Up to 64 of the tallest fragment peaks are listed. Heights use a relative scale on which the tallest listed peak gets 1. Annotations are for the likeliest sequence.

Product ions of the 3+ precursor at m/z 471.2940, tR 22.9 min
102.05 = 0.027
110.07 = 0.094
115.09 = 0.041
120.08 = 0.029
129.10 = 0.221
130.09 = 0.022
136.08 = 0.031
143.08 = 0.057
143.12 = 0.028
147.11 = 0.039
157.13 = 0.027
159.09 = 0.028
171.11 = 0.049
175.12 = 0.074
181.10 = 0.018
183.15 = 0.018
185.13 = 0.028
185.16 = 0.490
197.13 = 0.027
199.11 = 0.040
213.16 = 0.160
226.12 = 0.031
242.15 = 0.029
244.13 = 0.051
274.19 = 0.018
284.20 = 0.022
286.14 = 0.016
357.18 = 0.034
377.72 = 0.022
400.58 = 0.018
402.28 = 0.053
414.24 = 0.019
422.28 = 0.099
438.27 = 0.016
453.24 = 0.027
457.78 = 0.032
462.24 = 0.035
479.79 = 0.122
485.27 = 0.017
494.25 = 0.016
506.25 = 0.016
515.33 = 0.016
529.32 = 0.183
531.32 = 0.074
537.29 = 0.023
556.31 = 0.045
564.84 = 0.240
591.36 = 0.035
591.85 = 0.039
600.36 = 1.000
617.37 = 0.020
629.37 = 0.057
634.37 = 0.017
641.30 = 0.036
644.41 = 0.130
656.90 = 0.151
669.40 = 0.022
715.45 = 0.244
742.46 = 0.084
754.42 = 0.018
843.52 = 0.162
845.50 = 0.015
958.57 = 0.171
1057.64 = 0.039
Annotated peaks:
immonium E 102.05
internal AA-CO 115.09
internal AA 143.08
internal AV-CO 143.12
internal IA-CO 157.13
internal AV 171.11
y1 175.12
internal IA 185.13
a2 185.16
b2 213.16
internal AAV 242.15
internal DK 244.13
y2 274.19
b3 284.20
internal AVD 286.14
internal AAVD 357.18
y11+++ 400.58
y3 402.28
internal AVDK 414.24
y7++ 422.28
y12+++ 438.27
y8++ 479.79
y9++ 529.32
y4 531.32
y10++ 564.84
y11-H2O++ 591.36
y11-NH3++ 591.85
y11++ 600.36
y5 644.41
y12++ 656.90
y6 715.45
y8 958.57
y9 1057.64
Candidate peptides:
  VIAAVDKALEKVR	high, 99%
PTMs: none
Intensity explained: 75%
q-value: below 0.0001
From protein: Uncharacterized protein (Amuc_0126, B2ULS6)
Protein positions: 731-743
Taxon: Akkermansia muciniphila
Observed mass: 1410.860 Da

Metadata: The sample is from Akkermansia muciniphila ATCC BAA-835. The sample: strain: MucT (ATCC BAA-835); material: cells; medium: basal medium; treatment: vehicle control; time: 21 h. Protease: trypsin. Run on Orbitrap Exploris 480, fragmented with HCD.